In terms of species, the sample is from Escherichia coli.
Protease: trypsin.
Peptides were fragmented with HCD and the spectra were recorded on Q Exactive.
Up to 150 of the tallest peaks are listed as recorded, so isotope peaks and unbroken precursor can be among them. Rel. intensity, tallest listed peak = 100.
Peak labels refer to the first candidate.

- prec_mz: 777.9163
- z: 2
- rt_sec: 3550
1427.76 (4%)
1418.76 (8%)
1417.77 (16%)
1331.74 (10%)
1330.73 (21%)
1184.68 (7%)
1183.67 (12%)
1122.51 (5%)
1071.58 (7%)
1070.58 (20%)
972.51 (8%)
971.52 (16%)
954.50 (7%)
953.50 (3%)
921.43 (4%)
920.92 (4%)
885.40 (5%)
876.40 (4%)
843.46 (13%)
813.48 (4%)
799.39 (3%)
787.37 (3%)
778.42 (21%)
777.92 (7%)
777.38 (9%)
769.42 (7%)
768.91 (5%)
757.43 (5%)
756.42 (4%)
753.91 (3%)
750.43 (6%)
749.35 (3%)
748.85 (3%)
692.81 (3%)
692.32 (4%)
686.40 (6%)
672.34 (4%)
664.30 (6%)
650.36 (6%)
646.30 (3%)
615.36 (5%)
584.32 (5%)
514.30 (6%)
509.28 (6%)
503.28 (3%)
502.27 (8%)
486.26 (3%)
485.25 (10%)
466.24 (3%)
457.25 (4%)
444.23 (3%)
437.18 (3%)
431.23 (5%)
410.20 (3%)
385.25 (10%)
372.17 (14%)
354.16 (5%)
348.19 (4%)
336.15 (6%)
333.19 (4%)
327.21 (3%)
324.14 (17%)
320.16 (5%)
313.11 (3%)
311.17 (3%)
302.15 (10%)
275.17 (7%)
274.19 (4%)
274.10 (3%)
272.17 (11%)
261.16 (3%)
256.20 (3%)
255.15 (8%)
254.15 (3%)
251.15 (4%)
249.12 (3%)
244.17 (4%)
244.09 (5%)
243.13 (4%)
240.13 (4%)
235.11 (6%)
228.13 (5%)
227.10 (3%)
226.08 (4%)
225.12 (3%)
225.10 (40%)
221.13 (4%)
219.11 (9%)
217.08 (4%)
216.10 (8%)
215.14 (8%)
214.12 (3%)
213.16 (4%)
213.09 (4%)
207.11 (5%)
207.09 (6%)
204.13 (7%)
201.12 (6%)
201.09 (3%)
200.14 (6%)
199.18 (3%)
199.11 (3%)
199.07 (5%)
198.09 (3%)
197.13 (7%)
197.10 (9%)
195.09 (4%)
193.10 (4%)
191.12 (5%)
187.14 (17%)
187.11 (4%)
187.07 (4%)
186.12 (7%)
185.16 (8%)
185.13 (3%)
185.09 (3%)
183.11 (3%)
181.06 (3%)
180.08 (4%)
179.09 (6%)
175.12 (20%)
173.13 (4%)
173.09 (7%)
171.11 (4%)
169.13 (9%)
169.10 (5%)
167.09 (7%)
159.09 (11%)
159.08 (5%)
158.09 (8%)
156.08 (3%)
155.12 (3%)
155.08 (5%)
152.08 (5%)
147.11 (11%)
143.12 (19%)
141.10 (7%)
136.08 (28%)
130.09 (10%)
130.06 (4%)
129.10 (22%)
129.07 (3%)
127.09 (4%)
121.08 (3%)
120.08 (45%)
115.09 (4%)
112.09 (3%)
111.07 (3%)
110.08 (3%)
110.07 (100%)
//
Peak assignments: y1 +R at 175.12, y2 +P at 272.17, y3 +L at 385.25, y4 +E at 514.30, y6 +LE at 756.42, y7 +S at 843.46, y8 +Q at 971.52, y9 +V at 1070.58, y10 +L at 1183.67, y11 +F at 1330.73, y12 +S at 1417.77, b2 +HS at 225.10, b3 +F at 372.17, b4 +L at 485.25, b5 +V at 584.32, y1-NH3 at 158.09, y2-NH3 at 255.15, y8-H2O at 953.50, y8-NH3 at 954.50, b2-H2O at 207.09, b3-H2O at 354.16, a2 at 197.10, a4 at 457.25, p-H2O 2+ at 768.91, p 2+ at 777.92, internal SL-CO at 173.13, internal SL-H2O at 183.11, internal LV-CO at 185.16, internal QS-H2O at 198.09, internal VQ-CO at 200.14, internal SL at 201.12, internal SF-CO at 207.11, internal LV at 213.16, internal LE-CO at 215.14, internal QS at 216.10, internal VQ at 228.13, internal SF at 235.11, internal LE at 243.13, internal FL at 261.16, internal SFL at 348.19, immonium H at 110.07, immonium R-NH3 at 112.09, immonium F at 120.08, immonium H isotope at 111.07, immonium F isotope at 121.08, y9 isotope at 1071.58, y10 isotope at 1184.68, y11 isotope at 1331.74, y12 isotope at 1418.76
ID: HSFLVQSLEELPR
Posterior probability: 99%
Runners-up: none close
Mods: none; Formula: C70H111N19O21; Theoretical neutral mass: 1553.8202 Da; Error: -1.4 ppm; Share of listed intensity explained: 49%; Cleavages seen: 11 of 12; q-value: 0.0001; From protein: Putative acetolactate synthase isozyme 2 large subunit (ilvG, P0DP89); Location: 124-136; Neutral mass: 1553.818 Da